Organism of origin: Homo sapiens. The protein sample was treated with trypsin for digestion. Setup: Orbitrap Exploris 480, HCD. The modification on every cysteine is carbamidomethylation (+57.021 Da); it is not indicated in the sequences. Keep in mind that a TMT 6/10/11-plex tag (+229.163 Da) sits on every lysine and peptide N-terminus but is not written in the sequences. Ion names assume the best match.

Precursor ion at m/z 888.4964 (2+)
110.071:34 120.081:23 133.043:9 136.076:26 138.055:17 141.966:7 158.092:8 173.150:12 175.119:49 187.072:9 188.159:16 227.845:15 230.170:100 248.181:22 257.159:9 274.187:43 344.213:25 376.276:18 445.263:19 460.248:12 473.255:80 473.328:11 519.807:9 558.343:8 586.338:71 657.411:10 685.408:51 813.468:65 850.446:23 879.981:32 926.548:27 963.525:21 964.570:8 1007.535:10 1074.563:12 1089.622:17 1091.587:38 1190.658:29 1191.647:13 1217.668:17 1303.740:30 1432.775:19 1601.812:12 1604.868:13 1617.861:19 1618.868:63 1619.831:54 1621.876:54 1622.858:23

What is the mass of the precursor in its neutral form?
It is 1774.978 Da, since (m/z − 1.00728) × 2 gives that value.

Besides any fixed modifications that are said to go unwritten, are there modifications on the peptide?
The answer is no.

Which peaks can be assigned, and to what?
immonium Y at 136.076 | y1-NH3 at 158.092 | y1 at 175.119 | internal GE at 187.072 | intact tag at 230.170 | y2-NH3 at 257.159 | y2 at 274.187 | b1 at 344.213 | a2 at 445.263 | y4 at 460.248 | b2 at 473.255 | a3 at 558.343 | b3 at 586.338 | a4 at 657.411 | b4 at 685.408 | b5 at 813.468 | y7 at 850.446 | prec-NH3++ at 879.981 | b6 at 926.548 | y8 at 963.525 | y9-NH3 at 1074.563 | b7 at 1089.622 | y9 at 1091.587 | y10 at 1190.658 | b8 at 1217.668 | y11 at 1303.740 | y12 at 1432.775

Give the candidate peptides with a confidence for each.
1. NELVQLYQVGEVR, 99%

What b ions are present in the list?
b1, b2, b3, b4, b5, b6, b7 and b8.

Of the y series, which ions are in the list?
y1, y2, y4, y7, y8, y9, y10, y11 and y12.

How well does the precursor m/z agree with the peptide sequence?
Theory gives m/z 888.4963; the error is then +0.1 ppm.

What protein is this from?
Beta-1,4-glucuronyltransferase 1 (B4GAT1, O43505), residues 273 to 285.